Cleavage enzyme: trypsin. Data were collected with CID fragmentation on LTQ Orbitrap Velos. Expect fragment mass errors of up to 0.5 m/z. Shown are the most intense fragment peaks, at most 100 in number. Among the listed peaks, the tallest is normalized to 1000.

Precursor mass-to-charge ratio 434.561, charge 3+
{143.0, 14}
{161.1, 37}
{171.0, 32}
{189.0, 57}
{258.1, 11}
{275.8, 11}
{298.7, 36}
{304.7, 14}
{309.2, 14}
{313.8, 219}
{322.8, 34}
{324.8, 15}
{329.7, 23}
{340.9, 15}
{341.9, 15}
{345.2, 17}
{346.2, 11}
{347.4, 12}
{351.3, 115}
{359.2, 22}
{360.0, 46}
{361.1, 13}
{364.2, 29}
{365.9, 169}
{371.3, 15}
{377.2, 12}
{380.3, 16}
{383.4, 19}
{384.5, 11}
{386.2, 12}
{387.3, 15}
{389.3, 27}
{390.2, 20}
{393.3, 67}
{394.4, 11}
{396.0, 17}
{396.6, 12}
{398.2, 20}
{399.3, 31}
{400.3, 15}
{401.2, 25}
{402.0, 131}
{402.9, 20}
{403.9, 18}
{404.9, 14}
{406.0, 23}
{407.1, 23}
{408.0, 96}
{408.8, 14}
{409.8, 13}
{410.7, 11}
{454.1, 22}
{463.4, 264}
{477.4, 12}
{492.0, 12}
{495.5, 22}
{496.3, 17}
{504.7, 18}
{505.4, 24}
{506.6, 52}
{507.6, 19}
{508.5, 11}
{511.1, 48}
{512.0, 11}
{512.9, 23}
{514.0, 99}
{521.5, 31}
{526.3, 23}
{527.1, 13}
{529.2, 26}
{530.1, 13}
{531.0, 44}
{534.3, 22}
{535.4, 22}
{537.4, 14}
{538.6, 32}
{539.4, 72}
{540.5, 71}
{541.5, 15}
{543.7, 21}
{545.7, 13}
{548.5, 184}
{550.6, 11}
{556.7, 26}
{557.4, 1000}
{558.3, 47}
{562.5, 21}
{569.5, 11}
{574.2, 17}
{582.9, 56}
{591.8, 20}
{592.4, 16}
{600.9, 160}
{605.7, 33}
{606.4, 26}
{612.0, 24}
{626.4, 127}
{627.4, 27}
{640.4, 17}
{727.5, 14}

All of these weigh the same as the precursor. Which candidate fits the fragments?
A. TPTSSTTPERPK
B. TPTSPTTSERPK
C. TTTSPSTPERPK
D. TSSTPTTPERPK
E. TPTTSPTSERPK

The answer is TSSTPTTPERPK, option D.

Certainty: near certain
Ion assignments:
161.1  a2
189.0  b2
313.8  y5^2
359.2  b4-18
463.4  y8^2
514.0  y9^2
529.2  y4
548.5  y10-18^2
557.4  y10^2
600.9  y11^2
626.4  y5
627.4  y5 M+1